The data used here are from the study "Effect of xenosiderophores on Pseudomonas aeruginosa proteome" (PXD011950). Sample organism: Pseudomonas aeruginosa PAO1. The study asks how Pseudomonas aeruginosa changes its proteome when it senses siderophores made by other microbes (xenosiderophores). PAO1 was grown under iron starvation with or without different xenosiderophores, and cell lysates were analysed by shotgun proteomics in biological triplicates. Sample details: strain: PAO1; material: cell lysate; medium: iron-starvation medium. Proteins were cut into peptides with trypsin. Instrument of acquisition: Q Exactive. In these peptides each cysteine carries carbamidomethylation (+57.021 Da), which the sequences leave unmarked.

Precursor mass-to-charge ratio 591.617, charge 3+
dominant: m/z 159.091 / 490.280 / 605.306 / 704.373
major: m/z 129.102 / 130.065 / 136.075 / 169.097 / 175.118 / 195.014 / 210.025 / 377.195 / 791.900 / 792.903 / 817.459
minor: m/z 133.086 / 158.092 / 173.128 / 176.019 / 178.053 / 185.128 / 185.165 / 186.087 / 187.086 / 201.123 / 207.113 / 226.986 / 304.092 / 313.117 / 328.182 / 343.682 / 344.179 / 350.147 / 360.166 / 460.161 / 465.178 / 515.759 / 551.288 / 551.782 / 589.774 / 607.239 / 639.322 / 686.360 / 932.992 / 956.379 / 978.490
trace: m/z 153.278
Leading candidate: FSQEDYWLVDLMAR
Match probability: 99%
PTMs: none | Molecular formula: C81H117N19O24S | Monoisotopic mass: 1771.8240 Da | Explained intensity: 63% | Taxon: Pseudomonas aeruginosa | Order not fixed by the main ion series: F1-D5, Y6-W7, M12-A13
Peak annotations:
| m/z | ion |
|---|---|
| 136.075 | imm Y |
| 158.092 | y1-NH3 |
| 159.091 | imm W |
| 175.118 | y1 |
| 207.113 | a2 |
| 343.682 | y6-H2O++ |
| 344.179 | y6-NH3++ |
| 350.147 | internal YW |
| 360.166 | y3-NH3 |
| 377.195 | y3 |
| 465.178 | internal DYW |
| 490.280 | y4 |
| 605.306 | y5 |
| 607.239 | b5 |
| 686.360 | y6-H2O |
| 704.373 | y6 |
| 817.459 | y7 |
| 956.379 | b7 |